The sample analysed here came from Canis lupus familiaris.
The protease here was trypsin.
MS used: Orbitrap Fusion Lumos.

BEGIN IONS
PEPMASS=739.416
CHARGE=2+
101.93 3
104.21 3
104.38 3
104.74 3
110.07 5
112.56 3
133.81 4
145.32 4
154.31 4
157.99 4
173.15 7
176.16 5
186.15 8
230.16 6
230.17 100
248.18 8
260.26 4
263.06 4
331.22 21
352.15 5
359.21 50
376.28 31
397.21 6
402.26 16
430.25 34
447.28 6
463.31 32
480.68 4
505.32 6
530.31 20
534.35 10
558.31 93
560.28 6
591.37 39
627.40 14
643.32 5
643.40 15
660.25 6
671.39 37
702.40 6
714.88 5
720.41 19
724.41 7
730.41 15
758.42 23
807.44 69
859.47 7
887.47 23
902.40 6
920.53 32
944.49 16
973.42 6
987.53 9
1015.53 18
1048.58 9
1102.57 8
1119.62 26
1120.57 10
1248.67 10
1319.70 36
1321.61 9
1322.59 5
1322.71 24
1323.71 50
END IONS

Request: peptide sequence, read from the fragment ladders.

A neutral mass of 1476.817 Da follows from the precursor at m/z 739.416 with charge 2+.

Reading from the C-terminal end, the y series starts at water plus a proton (19.018):
y1 376.28: +357.26 = K(+229.16)
y2 463.31: +87.03 = S
y3 534.35: +71.04 = A
y4 591.37: +57.02 = G
y5 720.41: +129.04 = E
y6 807.44: +87.03 = S
y7 920.53: +113.09 = L/I
y8 1048.58: +128.05 = Q
y9 1119.62: +71.04 = A
Subtracting the last y ion from MH+: 358.20 = E with the terminal +229.16

b series from the N-terminal end, starting value H+ (1.007):
b1 359.21: +358.20 = E with the terminal +229.16
b2 430.25: +71.04 = A
b3 558.31: +128.06 = Q
b4 671.39: +113.08 = L/I
b5 758.42: +87.03 = S
b6 887.47: +129.05 = E
b7 944.49: +57.02 = G
b8 1015.53: +71.04 = A
Step from the final b ion to the whole peptide (MH+ - H2O): 444.28 = possibly K(+229.16) + S (order not shown)

matched_peptide = [+229.1629]-EAQISEGASK[+229.1629]; calculated_mass = 1476.819 Da. The ladders do not distinguish L from I.

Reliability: 0.99
Identified fragments:
  230.17 tag ion
  331.22 a_1
  359.21 b_1
  376.28 y_1
  402.26 a_2
  430.25 b_2
  463.31 y_2
  530.31 a_3
  534.35 y_3
  558.31 b_3
  591.37 y_4
  643.40 a_4
  671.39 b_4
  702.40 y_5-18
  720.41 y_5
  730.41 prec-18(2+)
  758.42 b_5
  807.44 y_6
  887.47 b_6
  920.53 y_7
  944.49 b_7
  987.53 a_8
  1015.53 b_8
  1048.58 y_8
  1119.62 y_9